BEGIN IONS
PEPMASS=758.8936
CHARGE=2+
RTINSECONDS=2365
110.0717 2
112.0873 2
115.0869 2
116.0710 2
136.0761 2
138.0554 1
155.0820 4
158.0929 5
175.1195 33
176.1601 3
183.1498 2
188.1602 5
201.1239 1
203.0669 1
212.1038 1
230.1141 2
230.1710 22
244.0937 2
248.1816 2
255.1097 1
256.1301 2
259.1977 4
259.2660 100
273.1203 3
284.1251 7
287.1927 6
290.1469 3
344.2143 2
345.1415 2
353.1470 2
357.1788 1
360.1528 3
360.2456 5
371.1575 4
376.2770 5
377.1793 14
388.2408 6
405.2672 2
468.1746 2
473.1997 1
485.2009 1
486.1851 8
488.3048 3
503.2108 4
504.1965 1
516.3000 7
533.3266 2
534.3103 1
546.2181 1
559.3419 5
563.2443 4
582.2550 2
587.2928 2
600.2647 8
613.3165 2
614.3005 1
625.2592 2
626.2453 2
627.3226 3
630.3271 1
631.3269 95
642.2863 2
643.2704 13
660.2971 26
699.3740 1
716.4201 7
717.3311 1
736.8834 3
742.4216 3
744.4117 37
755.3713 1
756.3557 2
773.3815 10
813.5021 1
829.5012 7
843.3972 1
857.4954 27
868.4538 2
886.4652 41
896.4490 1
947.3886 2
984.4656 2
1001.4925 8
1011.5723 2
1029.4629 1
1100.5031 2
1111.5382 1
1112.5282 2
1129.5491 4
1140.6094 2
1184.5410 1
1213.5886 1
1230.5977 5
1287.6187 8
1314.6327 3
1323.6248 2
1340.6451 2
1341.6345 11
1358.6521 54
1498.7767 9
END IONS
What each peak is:
y1+ 175.1195
y2+ 290.1469
y3+ 377.1793
y5+ 563.2443
y6+ 660.2971
y7+ 773.3815
y8+ 886.4652
y9+ 1001.4925
y10+ 1129.5491
y11+ 1230.5977
b1+ 287.1927
b2+ 388.2408
b3+ 516.3000
b4+ 631.3269
b5+ 744.4117
b6+ 857.4954
b8+ 1011.5723
b9+ 1140.6094
y1-NH3+ 158.0929
y2-NH3+ 273.1203
y3-NH3+ 360.1528
y5-NH3+ 546.2181
y6-H2O+ 642.2863
y6-NH3+ 643.2704
y7-H2O+ 755.3713
y7-NH3+ 756.3557
y8-H2O+ 868.4538
y9-NH3+ 984.4656
y10-H2O+ 1111.5382
y10-NH3+ 1112.5282
b4-H2O+ 613.3165
b4-NH3+ 614.3005
a1+ 259.1977
a2+ 360.2456
a3+ 488.3048
a5+ 716.4201
a6+ 829.5012
PG internal 155.0820
SD internal 203.0669
TQ-H2O internal 212.1038
TQ internal 230.1141
QD internal 244.0937
PGE internal 284.1251
TQD internal 345.1415
QDI internal 357.1788
PGES internal 371.1575
PGESD internal 486.1851
immonium R-NH3 112.0873
whole tag 230.1710
Proposed peptide: [+229.1629]-GTQDILPGESDR (99%)
Modified residues: a TMT 6/10/11-plex tag on the N-terminus
Formula: C60[13C]4H106N17[15N]O24
Precursor mass error: -0.4 ppm
Backbone bonds with an ion: 11 of 11
Taxon: Bacillus subtilis
Neutral mass: 1515.773 Da

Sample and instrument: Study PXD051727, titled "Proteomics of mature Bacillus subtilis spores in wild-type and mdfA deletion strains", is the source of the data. The sample was prepared from Bacillus subtilis PY79. Sample details: strain: PY79; material: mature spores; extract: high pH reversed-phase peptide fraction; fraction: 1. Proteolysis: trypsin. The experiment used Orbitrap Fusion as its mass spectrometer.